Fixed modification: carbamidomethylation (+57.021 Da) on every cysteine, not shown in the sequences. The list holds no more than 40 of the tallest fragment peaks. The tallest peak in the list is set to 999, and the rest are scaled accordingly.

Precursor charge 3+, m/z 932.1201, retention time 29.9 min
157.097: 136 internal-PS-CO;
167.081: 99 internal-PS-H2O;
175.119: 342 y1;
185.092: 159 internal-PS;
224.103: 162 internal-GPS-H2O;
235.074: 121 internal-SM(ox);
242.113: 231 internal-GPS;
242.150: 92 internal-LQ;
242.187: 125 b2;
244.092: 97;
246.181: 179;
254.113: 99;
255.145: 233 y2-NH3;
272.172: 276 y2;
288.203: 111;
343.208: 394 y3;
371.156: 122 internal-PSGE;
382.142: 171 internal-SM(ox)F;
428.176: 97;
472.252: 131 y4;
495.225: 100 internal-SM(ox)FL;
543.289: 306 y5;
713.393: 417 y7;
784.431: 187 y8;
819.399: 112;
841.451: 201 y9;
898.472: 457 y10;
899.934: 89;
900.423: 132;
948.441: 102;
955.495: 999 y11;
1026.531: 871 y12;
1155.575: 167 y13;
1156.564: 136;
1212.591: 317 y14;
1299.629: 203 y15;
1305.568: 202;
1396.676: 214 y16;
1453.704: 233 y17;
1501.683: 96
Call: IKSM(ox)FLQM(ox)GTTAGPSGEAGGGAGLAEAPR, confident, 99%
Modified residues: oxidation on M4 and oxidation on M8; Calculated monoisotopic mass: 2793.3426 Da; Organism: Homo sapiens; Observed mass: 2793.338 Da

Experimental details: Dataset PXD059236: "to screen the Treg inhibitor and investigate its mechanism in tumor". Species: Homo sapiens. Sample details: strain: HEK293T expressing RUNX1-Clu-Myc; genotype: overexpression of RUNX1-Clu-Myc; treatment: MG132 then Lanatoside C; dose: MG132 5 µM; time: MG132 1 h, then Lanatoside C 6 h. Proteins were subjected to digestion with trypsin. Data were collected with HCD fragmentation on Orbitrap Fusion Lumos.